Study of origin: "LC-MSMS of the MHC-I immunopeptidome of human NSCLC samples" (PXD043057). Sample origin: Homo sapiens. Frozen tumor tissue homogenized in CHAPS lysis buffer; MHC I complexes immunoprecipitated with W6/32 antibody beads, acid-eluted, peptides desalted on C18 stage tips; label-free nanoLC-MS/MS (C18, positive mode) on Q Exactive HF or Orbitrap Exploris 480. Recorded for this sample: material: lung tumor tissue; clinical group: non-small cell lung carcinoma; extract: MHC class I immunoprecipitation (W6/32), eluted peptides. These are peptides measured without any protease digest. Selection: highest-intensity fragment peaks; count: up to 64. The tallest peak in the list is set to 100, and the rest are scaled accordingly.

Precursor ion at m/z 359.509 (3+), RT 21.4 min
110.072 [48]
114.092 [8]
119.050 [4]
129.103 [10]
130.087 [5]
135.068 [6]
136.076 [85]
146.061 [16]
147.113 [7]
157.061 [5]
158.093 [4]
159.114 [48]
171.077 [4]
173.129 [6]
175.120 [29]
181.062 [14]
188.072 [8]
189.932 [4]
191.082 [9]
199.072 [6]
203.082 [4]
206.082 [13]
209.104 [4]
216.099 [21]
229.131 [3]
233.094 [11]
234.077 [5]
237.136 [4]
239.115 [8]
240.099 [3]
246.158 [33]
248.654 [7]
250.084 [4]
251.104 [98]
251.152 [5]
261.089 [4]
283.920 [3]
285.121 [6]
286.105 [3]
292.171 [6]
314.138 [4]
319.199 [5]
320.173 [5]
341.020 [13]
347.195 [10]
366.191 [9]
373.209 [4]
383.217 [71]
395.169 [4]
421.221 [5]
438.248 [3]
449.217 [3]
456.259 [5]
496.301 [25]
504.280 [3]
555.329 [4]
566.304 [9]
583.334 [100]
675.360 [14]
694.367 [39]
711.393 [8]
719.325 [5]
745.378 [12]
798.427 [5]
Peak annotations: 583.334 y5 | 251.104 a2 | 136.076 Imm-Y | 383.217 y3 | 110.072 Imm-H | 694.367 y6-NH3 | 246.158 y2 | 175.120 y1 | 496.301 y4 | 216.099 int(SQ) | 347.195 y6-H2O++ | 366.191 y3-NH3 | 566.304 y5-NH3 | 711.393 y6 | 248.654 y4++ | 292.171 y5++ | 251.152 int(LH) | 798.427 y7 | 209.104 int(HA) | 261.089 b2-H2O | 158.093 y1-NH3 | 229.131 y2-NH3
Top candidate: DYSQSLHAR
Chance of being right: 0.99
Runners-up: none in contention
Chemical formula: C45H69N15O16
Calculated mass: 1075.5047 Da
Protein's organism: Homo sapiens
Residues the ladder does not order: D1-Y2